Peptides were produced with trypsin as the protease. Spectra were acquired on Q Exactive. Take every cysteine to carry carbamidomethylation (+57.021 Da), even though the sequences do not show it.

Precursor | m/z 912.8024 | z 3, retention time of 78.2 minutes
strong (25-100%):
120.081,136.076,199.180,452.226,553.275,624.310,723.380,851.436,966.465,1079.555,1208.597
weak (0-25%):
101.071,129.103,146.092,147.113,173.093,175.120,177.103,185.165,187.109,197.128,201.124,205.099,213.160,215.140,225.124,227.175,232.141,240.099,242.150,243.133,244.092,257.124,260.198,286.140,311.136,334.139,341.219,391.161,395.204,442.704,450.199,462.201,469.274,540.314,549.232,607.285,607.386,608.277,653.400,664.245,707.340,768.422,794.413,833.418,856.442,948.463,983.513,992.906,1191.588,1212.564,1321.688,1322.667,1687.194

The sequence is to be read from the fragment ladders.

Converting the precursor at m/z 912.8024 (3+) to neutral mass gives 2735.385 Da.

Stepping through the y ions from the C-terminus, beginning from water plus a proton (19.018):
y1 175.120: +156.102 = R
y2 232.141: +57.021 = G
y3 395.204: +163.063 = Y
y4 452.226: +57.022 = G
y5 553.275: +101.049 = T
y6 624.310: +71.035 = A
y7 723.380: +99.070 = V
y8 794.413: +71.033 = A
y9 851.436: +57.023 = G
y10 966.465: +115.029 = D
y11 1079.555: +113.090 = L/I
y12 1208.597: +129.042 = E
y13 1321.688: +113.091 = L/I
Delta mass, final y ion to intact peptide (MH+): 1414.70 = unidentified residues

b series, read from the N-terminus, starting from a proton (1.007):
b2 213.160: +212.153 = possibly L/I + V
b3 341.219: +128.059 = Q
b4 469.274: +128.055 = Q
b5 540.314: +71.040 = A
b6 653.400: +113.086 = L/I
b7 768.422: +115.022 = D
b(n) 983.513: +215.091 = possibly N + T, or Q + S

Given the precursor mass, the b ion at 983.513 and the y ion at 1321.688 break bonds that are 432.20 apart: unidentified residues

Putting the steps together: [212.153 Da]QQALD[215.091 Da][432.20 Da]LELDGAVATGYGR. This is not a full sequence. Each L may be isoleucine.

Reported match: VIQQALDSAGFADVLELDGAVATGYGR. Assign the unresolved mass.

VI accounts for the 212.153 gap (calc. 212.152).
SAG accounts for the 215.091 gap (calc. 215.091).
FADV accounts for the 432.20 gap (calc. 432.201).
The whole peptide comes to 2735.377 Da, against 2735.385 measured.

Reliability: confident, 99%
Assigned peaks: 851.44 [y9] | 120.08 [imm F] | 966.47 [y10] | 624.31 [y6] | 723.38 [y7] | 1208.60 [y12] | 1079.56 [y11] | 553.28 [y5] | 452.23 [y4] | 136.08 [imm Y] | 983.51 [b10] | 243.13 [int. LE] | 213.16 [b2] | 185.17 [a2] | 175.12 [y1] | 540.31 [b5] | 257.12 [int. QQ] | 101.07 [imm Q] | 286.14 [int. ADV] | 334.14 [int. FAD] | 794.41 [y8] | 232.14 [y2] | 341.22 [b3] | 653.40 [b6] | 1321.69 [y13] | 215.14 [int. LE-CO] | 768.42 [b7] | 391.16 [int. GFAD] | 173.09 [int. AT] | 205.10 [int. GF] | 833.42 [y9-H2O] | 244.09 [int. DGA] | 948.46 [y10-H2O] | 607.29 [y6-NH3] | 395.20 [y3] | 469.27 [b4] | 177.10 [int. GF-CO] | 225.12 [int. LE-H2O] | 242.15 [int. IQ]